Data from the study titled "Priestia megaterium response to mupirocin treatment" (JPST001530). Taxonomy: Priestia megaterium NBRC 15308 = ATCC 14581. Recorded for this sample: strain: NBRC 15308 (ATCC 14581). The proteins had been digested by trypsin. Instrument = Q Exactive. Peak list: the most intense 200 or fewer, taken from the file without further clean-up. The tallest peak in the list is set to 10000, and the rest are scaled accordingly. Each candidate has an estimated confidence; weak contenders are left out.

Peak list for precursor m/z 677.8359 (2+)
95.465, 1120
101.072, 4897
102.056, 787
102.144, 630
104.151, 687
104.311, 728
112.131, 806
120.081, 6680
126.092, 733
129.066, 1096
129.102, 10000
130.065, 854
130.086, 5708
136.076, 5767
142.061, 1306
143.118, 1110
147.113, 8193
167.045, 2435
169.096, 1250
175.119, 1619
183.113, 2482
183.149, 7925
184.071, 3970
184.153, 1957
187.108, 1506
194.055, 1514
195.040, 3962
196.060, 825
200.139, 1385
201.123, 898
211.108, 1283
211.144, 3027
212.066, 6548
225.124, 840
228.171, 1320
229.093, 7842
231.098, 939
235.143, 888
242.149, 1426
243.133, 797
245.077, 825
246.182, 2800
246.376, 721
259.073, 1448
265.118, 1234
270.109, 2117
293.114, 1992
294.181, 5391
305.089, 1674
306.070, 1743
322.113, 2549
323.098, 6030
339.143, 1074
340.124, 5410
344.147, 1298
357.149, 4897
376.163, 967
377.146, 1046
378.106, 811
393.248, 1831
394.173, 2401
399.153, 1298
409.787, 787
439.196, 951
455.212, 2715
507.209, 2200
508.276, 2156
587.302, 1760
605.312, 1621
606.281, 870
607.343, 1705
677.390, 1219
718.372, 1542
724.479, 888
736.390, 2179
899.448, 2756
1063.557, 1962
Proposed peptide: NNQVYEVDVFK [very high, 99%]
Mods: none | Chemical formula: C61H91N15O20 | Calculated mass: 1353.6565 Da | Error: +0.6 ppm | Matched intensity: 49% | Cleavages seen: 9 of 10 | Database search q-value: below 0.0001 | Protein: Putative ABC transporter substrate-binding lipoprotein yhfQ (BG04_3167, A0A0B6AF84) | Position in protein: 279-289 | Protein's organism: Priestia megaterium | Neutral mass: 1353.657 Da
Marked peaks:
y1 147.113
y2 294.181
y3 393.248
y4 508.276
y5 607.343
y6 736.390
y7 899.448
b2 229.093
b3 357.149
y1-H2O 129.102
y1-NH3 130.086
y6-H2O 718.372
b2-NH3 212.066
b3-H2O 339.143
b3-NH3 340.124
b4-NH3 439.196
internal-EVD 344.147
internal-YEVD 507.209
imm(Q) 101.072
imm(E) 102.056
imm(F) 120.081
imm(Y) 136.076